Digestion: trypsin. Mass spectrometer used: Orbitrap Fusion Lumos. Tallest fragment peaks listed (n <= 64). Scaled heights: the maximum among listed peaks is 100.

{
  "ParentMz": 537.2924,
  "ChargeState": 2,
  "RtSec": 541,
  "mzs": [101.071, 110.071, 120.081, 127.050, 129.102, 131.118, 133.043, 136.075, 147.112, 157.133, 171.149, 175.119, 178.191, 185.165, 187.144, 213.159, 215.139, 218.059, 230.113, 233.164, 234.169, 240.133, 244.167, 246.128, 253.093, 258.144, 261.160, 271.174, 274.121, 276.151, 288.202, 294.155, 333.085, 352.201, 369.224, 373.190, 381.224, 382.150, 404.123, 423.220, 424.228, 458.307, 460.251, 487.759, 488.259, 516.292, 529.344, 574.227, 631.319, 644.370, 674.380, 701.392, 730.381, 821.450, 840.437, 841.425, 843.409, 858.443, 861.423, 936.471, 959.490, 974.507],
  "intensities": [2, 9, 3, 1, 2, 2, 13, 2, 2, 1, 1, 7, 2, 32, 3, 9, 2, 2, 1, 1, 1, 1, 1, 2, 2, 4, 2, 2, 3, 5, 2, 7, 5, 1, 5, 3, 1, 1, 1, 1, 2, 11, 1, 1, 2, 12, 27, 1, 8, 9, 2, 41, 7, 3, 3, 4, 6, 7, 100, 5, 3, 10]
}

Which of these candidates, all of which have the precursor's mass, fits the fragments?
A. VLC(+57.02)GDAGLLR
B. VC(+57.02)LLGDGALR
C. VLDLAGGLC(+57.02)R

(A)

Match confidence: 0.99
Ions assigned: 133.043: C(cam) immonium | 175.119: y1 | 185.165: a2 | 213.159: b2 | 218.059: int. C(+57.02)G | 246.128: int. LC(+57.02)-CO | 271.174: y2-NH3 | 274.121: int. LC(+57.02) | 288.202: y2 | 333.085: int. C(+57.02)GD | 373.190: b3 | 404.123: int. C(+57.02)GDA | 458.307: y4 | 487.759: y9^2 | 529.344: y5 | 644.370: y6 | 701.392: y7 | 843.409: y8-H2O | 861.423: y8 | 974.507: y9